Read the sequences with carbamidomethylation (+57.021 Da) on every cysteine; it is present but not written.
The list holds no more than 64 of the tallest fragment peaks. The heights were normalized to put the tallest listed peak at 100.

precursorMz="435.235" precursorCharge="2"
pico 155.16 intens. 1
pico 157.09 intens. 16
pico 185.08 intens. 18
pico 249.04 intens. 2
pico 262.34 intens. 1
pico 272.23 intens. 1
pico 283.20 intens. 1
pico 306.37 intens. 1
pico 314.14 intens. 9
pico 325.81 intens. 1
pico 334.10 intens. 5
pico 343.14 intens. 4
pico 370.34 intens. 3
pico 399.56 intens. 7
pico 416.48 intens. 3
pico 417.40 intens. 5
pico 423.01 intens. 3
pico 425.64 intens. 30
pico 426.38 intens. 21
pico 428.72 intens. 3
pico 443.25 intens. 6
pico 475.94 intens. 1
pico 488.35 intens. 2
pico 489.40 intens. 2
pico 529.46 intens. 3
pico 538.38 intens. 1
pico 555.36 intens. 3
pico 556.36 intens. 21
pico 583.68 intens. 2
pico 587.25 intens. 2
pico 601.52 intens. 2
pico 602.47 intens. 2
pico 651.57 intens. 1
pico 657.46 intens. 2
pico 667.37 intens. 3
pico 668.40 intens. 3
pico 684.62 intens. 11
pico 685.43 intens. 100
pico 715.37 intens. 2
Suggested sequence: AIELCQK(+8), secure, 99%
Elemental formula: C30[13C]6H64N8[15N]2O12S
Explained intensity: 66%
Species: Staphylococcus aureus
Neutral mass: 868.455 Da
Residues whose order the peaks leave open: A1-I2, C5-Q6
Marked peaks:
pico 155.16 intens. 1 unknown
pico 157.09 intens. 16 a2+
pico 185.08 intens. 18 b2+
pico 249.04 intens. 2 unknown
pico 262.34 intens. 1 unknown
pico 272.23 intens. 1 unknown
pico 283.20 intens. 1 unknown
pico 306.37 intens. 1 unknown
pico 314.14 intens. 9 b3+
pico 325.81 intens. 1 unknown
pico 334.10 intens. 5 unknown
pico 343.14 intens. 4 y5++
pico 370.34 intens. 3 unknown
pico 399.56 intens. 7 unknown
pico 416.48 intens. 3 unknown
pico 417.40 intens. 5 unknown
pico 423.01 intens. 3 unknown
pico 425.64 intens. 30 unknown
pico 426.38 intens. 21 p-H2O++
pico 428.72 intens. 3 unknown
pico 443.25 intens. 6 y3+
pico 475.94 intens. 1 unknown
pico 488.35 intens. 2 unknown
pico 489.40 intens. 2 unknown
pico 529.46 intens. 3 unknown
pico 538.38 intens. 1 unknown
pico 555.36 intens. 3 unknown
pico 556.36 intens. 21 y4+
pico 583.68 intens. 2 unknown
pico 587.25 intens. 2 unknown
pico 601.52 intens. 2 unknown
pico 602.47 intens. 2 unknown
pico 651.57 intens. 1 unknown
pico 657.46 intens. 2 unknown
pico 667.37 intens. 3 y5-H2O+
pico 668.40 intens. 3 unknown
pico 684.62 intens. 11 unknown
pico 685.43 intens. 100 y5+
pico 715.37 intens. 2 b6+

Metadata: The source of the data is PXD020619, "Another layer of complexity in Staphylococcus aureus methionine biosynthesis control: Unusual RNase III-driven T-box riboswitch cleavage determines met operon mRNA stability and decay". This one is from Staphylococcus aureus subsp. aureus str. Newman. The digestion used trypsin. The fragment scans are low resolution (about ±0.5 m/z).